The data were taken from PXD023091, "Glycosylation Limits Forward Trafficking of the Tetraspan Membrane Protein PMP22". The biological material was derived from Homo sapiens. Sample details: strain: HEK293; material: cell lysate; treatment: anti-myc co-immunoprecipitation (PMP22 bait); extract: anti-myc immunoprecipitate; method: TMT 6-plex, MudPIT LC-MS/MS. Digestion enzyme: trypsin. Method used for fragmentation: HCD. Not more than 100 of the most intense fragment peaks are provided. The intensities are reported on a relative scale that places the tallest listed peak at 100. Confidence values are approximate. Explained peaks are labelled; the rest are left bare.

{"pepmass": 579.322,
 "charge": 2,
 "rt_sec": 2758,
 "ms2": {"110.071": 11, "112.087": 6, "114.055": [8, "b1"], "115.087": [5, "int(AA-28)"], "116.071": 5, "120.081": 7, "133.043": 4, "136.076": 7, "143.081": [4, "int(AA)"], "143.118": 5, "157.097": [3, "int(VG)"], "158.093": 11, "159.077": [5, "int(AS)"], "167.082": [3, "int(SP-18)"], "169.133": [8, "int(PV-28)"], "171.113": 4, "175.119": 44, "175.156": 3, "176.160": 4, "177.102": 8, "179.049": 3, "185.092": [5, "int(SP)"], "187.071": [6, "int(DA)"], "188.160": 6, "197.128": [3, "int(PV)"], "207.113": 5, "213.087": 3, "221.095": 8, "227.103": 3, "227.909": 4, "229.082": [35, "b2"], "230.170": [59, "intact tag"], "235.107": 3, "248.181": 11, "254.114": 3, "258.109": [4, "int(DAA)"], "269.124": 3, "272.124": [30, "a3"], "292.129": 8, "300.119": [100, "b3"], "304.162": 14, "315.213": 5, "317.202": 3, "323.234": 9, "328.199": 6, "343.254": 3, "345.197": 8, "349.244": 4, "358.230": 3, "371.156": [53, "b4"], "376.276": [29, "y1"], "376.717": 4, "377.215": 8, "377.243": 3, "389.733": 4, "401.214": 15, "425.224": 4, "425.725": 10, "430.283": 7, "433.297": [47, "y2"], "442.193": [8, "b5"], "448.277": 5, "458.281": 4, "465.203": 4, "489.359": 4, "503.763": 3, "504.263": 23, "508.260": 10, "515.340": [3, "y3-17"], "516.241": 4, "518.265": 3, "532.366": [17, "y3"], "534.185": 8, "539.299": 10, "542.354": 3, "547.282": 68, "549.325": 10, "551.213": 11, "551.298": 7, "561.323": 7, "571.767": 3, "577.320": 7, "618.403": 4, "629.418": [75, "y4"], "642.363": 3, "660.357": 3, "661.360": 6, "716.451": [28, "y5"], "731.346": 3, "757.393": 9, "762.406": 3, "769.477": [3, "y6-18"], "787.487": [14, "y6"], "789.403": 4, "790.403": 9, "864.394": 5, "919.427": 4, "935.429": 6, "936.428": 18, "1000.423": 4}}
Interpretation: [Acetyl]-ADAAASPVGK[TMT6plex]
Est. probability: 99%
Cleavages seen: 9 of 9
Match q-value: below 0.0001
From protein: Lysine-specific demethylase 3B (KDM3B, Q7LBC6)
Location: 2-11
Protein's organism: Homo sapiens
Measured neutral mass: 1156.629 Da